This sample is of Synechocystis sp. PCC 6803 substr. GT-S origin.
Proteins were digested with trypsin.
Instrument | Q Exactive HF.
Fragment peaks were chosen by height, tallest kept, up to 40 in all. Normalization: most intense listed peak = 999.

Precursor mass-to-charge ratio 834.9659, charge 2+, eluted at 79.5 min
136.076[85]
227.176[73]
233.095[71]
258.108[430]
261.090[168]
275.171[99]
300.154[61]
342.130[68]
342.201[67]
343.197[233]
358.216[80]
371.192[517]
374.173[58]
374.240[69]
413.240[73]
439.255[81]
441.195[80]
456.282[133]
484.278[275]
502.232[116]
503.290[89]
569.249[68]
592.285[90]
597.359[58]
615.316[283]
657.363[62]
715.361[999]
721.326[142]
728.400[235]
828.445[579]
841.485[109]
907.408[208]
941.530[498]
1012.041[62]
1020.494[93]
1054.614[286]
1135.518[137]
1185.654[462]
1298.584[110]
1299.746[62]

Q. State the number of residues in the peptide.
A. 15 amino acid residues.

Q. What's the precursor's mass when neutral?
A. The calculation (m/z − 1.00728) × 2 returns 1667.917 Da.

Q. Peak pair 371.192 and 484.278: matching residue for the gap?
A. The residue mass of leucine or isoleucine (L/I) is 113.084, which matches the gap of 113.086.

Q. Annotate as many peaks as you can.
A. 227.18 [internal LI], 258.11 [b3], 275.17 [y2], 300.15 [internal ADL], 342.13 [internal PDE], 342.20 [internal DLI], 343.20 [a4], 358.22 [internal LIM], 371.19 [b4], 374.24 [y3], 413.24 [internal ADLI], 439.26 [internal LLPD], 441.20 [internal PDEV], 456.28 [a5], 484.28 [b5], 615.32 [b6], 715.36 [y6], 728.40 [b7], 828.45 [y7], 841.49 [b8], 941.53 [y8], 1054.61 [y9], 1185.65 [y10]

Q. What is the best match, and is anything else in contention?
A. AADLIMILLPDEVQK
Confidence in the match: 99%

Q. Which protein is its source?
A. Ketol-acid reductoisomerase (NADP(+)) (ilvC, P29107), residues 73 to 87.